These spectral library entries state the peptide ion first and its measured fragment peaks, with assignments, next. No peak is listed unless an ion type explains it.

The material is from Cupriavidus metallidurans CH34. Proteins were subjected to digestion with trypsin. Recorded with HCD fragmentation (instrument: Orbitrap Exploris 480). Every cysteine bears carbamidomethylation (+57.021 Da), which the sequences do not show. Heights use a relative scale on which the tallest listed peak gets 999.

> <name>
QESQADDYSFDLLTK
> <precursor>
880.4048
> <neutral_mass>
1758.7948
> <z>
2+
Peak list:
172.108[483] QA-CO internal;
198.087[224] SQ-H2O internal;
200.103[370] QA internal;
216.098[613] SQ internal;
230.114[825] a2+;
240.099[366] b2-H2O+;
241.081[584] b2-NH3+;
248.161[999] y2+;
258.109[620] b2+;
263.101[132] FD internal;
327.130[541] b3-H2O+;
328.116[288] b3-NH3+;
345.138[502] b3+;
350.135[303] SFD internal;
361.244[454] y3+;
398.170[199] YSF internal;
455.187[241] b4-H2O+;
456.173[318] b4-NH3+;
463.221[138] SFDL internal;
474.326[526] y4+;
526.231[153] b5-H2O+;
527.210[326] b5-NH3+;
589.353[372] y5+;
641.255[179] b6-H2O+;
736.426[272] y6+;
756.280[233] b7-H2O+;
823.450[632] y7+;
871.403[358] p-H2O++;
986.520[600] y8+;
1101.543[439] y9+;
1198.576[148] y10-H2O+;
1216.571[690] y10+;
1268.467[418] b11-H2O+;
1287.615[561] y11+;
1382.560[166] b12-NH3+;
1502.688[330] y13+
$$$$
Assignment confidence: firm, 99%

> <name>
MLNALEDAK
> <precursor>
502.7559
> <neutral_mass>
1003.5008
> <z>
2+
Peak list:
129.102[959] y1-H2O+;
130.086[180] y1-NH3+;
147.113[354] y1+;
201.123[102] y2-NH3+;
217.137[999] a2+;
218.151[372] y2+;
245.131[135] b2+;
299.171[165] LNA internal;
333.177[145] y3+;
358.162[115] LED internal;
359.172[97] b3+;
462.217[136] y4+;
575.305[154] y5+;
646.337[126] y6+;
743.355[103] y7-NH3+;
760.380[318] y7+;
873.464[124] y8+
$$$$
Assignment confidence: firm, 99%

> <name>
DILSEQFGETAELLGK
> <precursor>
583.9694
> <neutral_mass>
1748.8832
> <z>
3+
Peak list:
159.076[59] GE-CO internal;
173.092[56] TA internal;
186.124[51] y2-H2O+;
187.071[57] GE internal;
187.107[67] y2-NH3+;
199.180[87] IL-CO internal;
201.123[999] a2+;
204.134[189] y2+;
217.080[56] SE internal;
227.176[127] IL internal;
229.118[282] b2+;
258.107[56] EQ internal;
317.219[109] y3+;
345.142[63] SEQ internal;
430.304[92] y4+;
559.339[72] y5+;
630.384[75] y6+;
731.433[132] y7+;
917.492[155] y9+
$$$$
Assignment confidence: firm, 99%